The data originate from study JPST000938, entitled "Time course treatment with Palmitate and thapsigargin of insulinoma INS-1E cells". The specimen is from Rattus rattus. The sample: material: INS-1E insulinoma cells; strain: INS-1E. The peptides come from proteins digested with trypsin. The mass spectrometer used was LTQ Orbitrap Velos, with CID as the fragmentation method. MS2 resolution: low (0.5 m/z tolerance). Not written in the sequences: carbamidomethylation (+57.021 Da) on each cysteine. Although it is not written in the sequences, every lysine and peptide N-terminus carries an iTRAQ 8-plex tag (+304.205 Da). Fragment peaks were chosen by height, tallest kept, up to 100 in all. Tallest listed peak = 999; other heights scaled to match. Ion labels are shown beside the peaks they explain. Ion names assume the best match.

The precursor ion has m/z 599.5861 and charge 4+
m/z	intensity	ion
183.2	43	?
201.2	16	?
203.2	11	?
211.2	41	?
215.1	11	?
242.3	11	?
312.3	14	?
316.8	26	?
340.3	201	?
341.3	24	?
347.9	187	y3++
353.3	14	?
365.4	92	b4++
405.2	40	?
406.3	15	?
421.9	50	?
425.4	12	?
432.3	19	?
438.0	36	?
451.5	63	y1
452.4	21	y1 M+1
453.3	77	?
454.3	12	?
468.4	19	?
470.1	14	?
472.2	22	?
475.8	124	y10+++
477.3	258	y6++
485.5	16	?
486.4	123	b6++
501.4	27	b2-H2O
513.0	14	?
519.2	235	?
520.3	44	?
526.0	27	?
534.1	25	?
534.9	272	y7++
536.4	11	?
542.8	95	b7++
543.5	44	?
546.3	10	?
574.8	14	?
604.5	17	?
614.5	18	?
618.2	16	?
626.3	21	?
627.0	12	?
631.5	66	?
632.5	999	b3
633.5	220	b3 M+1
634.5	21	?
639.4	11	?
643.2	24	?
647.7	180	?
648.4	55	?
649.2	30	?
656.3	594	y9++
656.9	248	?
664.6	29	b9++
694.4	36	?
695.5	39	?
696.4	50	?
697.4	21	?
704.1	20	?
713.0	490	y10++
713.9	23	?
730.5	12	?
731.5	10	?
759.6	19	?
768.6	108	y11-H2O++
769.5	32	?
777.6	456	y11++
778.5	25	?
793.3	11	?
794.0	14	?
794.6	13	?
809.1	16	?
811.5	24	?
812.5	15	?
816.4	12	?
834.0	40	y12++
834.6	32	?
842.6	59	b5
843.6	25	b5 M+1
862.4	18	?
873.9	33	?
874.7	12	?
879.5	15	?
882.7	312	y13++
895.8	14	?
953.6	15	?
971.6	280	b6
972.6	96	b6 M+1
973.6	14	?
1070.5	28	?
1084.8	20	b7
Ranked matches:
* TLLPLELQDDGSDSRK (near certain, 99%)
Molecular formula: C89[13C]14H175N27[15N]2O35; Theoretical neutral mass: 2394.3216 Da; Intensity explained: 67%; Backbone bonds with an ion: 9 of 15; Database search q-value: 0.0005; Source protein: Vacuolar protein sorting-associated protein 72 homolog (Vps72, F7FDV0); Residues: 116-131; Precursor neutral mass: 2394.315 Da; Stretches of unproven order: T1-L3, Q8-D9, G11-D13, S14-R15